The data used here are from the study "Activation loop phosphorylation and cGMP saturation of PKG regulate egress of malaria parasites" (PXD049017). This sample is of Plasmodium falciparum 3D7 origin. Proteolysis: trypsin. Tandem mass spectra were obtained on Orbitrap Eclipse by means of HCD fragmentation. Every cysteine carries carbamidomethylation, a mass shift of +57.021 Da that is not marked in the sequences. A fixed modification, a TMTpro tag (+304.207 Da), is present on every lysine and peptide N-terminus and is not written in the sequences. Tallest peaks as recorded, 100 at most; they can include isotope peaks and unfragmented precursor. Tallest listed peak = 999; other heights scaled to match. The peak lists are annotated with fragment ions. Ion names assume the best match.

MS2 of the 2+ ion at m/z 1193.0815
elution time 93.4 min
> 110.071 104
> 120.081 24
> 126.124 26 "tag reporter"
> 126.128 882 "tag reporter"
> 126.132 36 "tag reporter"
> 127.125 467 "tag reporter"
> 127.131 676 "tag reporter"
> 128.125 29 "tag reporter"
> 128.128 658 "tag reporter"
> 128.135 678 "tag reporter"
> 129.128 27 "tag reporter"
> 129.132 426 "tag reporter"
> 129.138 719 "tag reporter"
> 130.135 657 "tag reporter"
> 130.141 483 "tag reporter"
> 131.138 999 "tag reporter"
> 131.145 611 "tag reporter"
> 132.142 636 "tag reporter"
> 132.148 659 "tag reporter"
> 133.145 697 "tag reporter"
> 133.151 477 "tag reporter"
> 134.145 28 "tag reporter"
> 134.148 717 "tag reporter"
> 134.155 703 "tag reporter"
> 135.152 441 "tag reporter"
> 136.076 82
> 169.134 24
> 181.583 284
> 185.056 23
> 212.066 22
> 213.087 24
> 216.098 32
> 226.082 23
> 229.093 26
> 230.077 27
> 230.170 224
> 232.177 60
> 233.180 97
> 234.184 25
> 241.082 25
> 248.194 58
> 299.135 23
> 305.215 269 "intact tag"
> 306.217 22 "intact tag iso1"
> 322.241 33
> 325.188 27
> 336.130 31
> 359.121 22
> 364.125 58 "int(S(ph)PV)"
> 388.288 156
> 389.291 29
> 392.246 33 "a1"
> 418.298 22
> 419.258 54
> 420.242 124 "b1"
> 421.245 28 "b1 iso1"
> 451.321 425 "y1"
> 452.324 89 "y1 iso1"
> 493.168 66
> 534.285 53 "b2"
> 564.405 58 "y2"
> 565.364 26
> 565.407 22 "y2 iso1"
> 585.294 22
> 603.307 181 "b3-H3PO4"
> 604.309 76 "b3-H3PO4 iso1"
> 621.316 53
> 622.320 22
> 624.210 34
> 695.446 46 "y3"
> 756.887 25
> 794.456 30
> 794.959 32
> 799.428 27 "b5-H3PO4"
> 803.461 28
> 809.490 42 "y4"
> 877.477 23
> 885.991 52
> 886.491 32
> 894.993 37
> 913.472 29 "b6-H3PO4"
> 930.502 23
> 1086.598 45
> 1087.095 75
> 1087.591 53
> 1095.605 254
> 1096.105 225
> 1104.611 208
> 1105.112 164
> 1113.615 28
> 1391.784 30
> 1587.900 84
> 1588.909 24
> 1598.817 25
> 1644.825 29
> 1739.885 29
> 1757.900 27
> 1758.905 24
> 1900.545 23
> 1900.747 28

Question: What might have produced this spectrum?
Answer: DNS(ph)PVNRS(ph)LENMIK, confident